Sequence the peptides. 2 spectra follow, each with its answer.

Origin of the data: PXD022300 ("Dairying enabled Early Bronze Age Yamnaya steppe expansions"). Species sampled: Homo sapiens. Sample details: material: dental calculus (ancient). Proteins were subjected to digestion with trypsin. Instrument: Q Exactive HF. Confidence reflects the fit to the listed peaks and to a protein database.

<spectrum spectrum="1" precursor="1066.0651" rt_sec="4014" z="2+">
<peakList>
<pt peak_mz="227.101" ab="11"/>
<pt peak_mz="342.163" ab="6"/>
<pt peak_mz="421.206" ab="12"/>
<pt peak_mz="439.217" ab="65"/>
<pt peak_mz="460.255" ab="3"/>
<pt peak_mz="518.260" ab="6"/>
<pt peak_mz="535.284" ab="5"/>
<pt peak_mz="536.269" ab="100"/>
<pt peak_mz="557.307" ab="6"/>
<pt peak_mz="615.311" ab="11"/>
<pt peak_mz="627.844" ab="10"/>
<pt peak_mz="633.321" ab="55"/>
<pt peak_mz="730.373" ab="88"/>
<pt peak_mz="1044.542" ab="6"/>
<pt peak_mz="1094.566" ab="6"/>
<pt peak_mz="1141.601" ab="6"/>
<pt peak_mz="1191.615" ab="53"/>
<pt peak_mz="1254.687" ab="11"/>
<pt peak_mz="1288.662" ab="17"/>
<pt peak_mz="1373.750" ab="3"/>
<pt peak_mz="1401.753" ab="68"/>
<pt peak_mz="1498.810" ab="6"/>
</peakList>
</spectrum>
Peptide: IPPPPPAPYGPGIFPPPPPQ[Deamidated]P
ID confidence: very likely
Modifications: deamidation on Q20 | Formula: C107H151N21O25 | Monoisotopic mass: 2130.1190 Da | Matched intensity: 82% | Neutral mass: 2130.116 Da
Ion assignments: 227.101: y2-H2O, 342.163: y3, 421.206: y4-H2O, 439.217: y4, 460.255: PPPPA internal, 518.260: PPPPQ[Deamidated] internal, 536.269: y5, 557.307: PPPPPA internal, 615.311: PPPPPQ[Deamidated] internal, 633.321: y6, 730.373: y7, 1141.601: b12, 1254.687: b13, 1373.750: a14, 1401.753: b14, 1498.810: b15

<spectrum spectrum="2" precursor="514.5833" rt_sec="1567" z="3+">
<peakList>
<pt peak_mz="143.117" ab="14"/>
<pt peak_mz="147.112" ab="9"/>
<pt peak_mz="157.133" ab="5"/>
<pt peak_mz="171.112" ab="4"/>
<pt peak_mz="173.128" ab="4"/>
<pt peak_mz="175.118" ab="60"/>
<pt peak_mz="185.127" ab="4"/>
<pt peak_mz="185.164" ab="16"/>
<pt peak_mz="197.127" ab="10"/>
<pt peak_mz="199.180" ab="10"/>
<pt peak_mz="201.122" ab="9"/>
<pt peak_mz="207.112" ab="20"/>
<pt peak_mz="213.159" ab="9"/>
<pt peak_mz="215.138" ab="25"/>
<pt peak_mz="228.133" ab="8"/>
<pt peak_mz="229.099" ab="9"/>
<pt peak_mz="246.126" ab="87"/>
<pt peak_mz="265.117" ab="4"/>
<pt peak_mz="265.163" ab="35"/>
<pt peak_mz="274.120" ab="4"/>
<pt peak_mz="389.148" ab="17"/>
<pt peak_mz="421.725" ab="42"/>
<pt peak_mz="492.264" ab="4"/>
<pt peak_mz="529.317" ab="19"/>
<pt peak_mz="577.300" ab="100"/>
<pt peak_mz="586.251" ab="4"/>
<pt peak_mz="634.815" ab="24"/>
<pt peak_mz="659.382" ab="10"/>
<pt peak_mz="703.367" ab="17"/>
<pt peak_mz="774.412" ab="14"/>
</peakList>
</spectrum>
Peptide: C[Carbamidomethyl]LDPVDTPN[Deamidated]PTRR
ID confidence: very likely
Modifications: carbamidomethylation on C1 and deamidation on N9 | Formula: C63H104N20O23S | Monoisotopic mass: 1540.7304 Da | Matched intensity: 67% | Neutral mass: 1540.728 Da
Ion assignments: 175.118: y1, 197.127: PV internal, 246.126: a2, 265.163: y4²⁺, 274.120: b2, 389.148: b3, 421.725: y7²⁺, 529.317: y4, 577.300: y10²⁺, 634.815: y11²⁺